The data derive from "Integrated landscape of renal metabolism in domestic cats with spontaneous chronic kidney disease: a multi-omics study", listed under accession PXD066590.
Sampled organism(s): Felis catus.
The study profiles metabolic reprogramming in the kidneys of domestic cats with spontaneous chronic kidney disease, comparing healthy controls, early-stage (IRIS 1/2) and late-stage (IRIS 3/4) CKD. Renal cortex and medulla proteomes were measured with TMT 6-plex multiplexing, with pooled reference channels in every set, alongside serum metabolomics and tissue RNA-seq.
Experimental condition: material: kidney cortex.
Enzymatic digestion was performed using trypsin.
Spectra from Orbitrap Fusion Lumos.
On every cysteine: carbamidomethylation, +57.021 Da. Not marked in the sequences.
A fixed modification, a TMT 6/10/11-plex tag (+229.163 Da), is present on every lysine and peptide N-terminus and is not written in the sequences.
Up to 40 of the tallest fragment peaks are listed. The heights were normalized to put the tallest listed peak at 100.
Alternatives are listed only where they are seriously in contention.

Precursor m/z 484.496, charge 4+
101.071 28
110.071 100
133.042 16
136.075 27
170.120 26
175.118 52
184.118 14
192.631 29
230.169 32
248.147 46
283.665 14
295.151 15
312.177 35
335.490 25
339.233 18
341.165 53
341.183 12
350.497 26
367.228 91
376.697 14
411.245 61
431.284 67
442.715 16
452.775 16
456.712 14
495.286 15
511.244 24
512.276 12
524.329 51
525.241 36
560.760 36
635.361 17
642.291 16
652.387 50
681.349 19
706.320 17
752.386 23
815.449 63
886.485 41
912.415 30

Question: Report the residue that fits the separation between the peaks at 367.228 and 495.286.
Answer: That is a gap of 128.058, so it matches glutamine (Q) (residue mass 128.059).

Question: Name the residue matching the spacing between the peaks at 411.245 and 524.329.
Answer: Subtraction gives 113.084, which matches the residue mass of leucine or isoleucine (L/I) (113.084).

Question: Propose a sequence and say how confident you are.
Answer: HQADACHAYQIVHR
Reliability: firm, 99%

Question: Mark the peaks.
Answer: 101.07 (immonium Q); 110.07 (immonium H); 133.04 (immonium C(cam)); 136.08 (immonium Y); 175.12 (y(1)); 184.12 (b(1)²⁺); 230.17 (intact tag); 248.15 (b(2)²⁺); 283.67 (b(3)²⁺); 295.15 (y(2)-NH3); 312.18 (y(2)); 339.23 (a(1)); 341.18 (b(4)²⁺); 350.50 (b(7)³⁺); 367.23 (b(1)); 376.70 (b(5)²⁺); 411.25 (y(3)); 456.71 (b(6)²⁺); 495.29 (b(2)); 512.28 (y(8)²⁺); 524.33 (y(4)); 525.24 (b(7)²⁺); 560.76 (b(8)²⁺); 635.36 (y(5)-NH3); 642.29 (b(9)²⁺); 652.39 (y(5)); 681.35 (b(4)); 706.32 (b(10)²⁺); 752.39 (b(5)); 815.45 (y(6)); 886.49 (y(7)); 912.42 (b(6))

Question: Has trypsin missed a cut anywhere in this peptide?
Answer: No missed cleavages.